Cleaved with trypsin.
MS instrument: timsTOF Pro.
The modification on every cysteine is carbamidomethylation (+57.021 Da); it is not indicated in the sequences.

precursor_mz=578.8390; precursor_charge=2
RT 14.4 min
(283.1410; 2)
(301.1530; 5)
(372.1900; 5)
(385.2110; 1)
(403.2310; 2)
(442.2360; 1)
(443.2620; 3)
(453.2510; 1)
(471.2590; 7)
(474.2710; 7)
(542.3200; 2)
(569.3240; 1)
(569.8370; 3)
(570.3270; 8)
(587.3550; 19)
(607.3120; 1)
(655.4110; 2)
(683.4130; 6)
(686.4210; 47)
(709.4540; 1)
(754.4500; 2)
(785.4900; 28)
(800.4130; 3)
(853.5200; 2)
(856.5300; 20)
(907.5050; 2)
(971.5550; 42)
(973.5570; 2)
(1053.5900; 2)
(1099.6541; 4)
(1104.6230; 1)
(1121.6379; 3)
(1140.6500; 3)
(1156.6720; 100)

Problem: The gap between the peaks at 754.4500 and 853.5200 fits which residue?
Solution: The observed gap, 99.0700, agrees with the residue mass of valine (V), 99.0684.

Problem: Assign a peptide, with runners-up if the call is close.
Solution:
  GKDAVVLAVER | 99%

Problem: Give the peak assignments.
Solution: 283.14 b3-H2O, 301.15 b3, 372.19 b4, 385.21 internal-DAVV, 403.23 y3, 443.26 a5, 453.25 b5-H2O, 471.26 b5, 474.27 y4, 569.84 precursor-H2O²⁺, 570.33 b6, 587.36 y5, 683.41 b7, 686.42 y6, 754.45 b8, 785.49 y7, 853.52 b9, 856.53 y8, 971.56 y9, 1099.65 y10, 1156.67 precursor

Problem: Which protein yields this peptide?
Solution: Proteasome subunit alpha type (L914_03943, W2HBV4), residues 38 to 48.

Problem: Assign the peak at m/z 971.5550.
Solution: m/z 971.5550 is assigned as y9, that is, the last 9 residues (DAVVLAVER), charge 1+.

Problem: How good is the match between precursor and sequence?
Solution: Expected m/z 578.8379; deviation +2.0 ppm.

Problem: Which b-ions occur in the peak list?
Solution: b3, b4, b5, b6, b7, b8 and b9.